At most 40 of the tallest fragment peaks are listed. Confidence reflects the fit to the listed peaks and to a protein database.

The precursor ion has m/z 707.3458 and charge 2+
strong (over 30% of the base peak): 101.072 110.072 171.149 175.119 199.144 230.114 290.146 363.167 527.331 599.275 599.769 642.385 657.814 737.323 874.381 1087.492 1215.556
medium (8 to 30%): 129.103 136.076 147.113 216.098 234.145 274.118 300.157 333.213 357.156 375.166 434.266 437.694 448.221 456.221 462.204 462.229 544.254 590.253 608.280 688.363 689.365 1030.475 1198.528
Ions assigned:
175.119  y(1)+ +R
290.146  y(2)+ +D
590.253  y(5)+ +QGD
737.323  y(6)+ +F
874.381  y(7)+ +H
437.694  y(7)++
1030.475  y(9)+ +GV
1087.492  y(10)+ +G
544.254  y(10)++
1215.556  y(11)+ +Q
608.280  y(11)++
657.814  y(12)++ +V
199.144  b(2)+ +VV
1198.528  y(11)-NH3+
599.275  y(11)-H2O++
599.769  y(11)-NH3++
171.149  a(2)+
101.072  Q immonium
110.072  H immonium
Suggested sequence: VVQGGVHFQGDDR [99%]
PTMs: none; Chemical formula: C60H92N20O20; Calculated mass: 1412.6797 Da; Precursor error: -1.9 ppm; Explained intensity: 64%; Backbone bonds with an ion: 9 of 12; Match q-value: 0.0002; Measured neutral mass: 1412.677 Da; Order taken from the database: G5-V6, Q9-D11

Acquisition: Digestion: trypsin. Instrument used: Q Exactive.